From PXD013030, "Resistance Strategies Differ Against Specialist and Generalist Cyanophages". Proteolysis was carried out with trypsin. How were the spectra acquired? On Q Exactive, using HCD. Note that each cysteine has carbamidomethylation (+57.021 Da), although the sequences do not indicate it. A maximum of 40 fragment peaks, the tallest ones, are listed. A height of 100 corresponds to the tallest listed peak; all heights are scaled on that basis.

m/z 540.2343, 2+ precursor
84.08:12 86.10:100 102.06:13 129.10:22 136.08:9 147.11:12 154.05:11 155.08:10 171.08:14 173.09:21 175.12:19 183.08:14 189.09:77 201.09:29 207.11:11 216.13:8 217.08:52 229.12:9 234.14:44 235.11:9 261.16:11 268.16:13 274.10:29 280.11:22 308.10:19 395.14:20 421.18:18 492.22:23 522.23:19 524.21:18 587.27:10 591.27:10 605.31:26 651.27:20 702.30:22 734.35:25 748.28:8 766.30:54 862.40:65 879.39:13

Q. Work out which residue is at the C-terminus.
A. R (arginine).

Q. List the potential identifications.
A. {"EAIDEEM(+15.99)AR": "very high"}

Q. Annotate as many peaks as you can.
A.
mz,ion
175.12,y1
522.23,y4
651.27,y5
766.30,y6
879.39,y7
201.09,b2
587.27,y5-CH4SO
702.30,y6-CH4SO
748.28,y6-H2O
183.08,b2-H2O
102.06,a1
173.09,a2
86.10,L/I immonium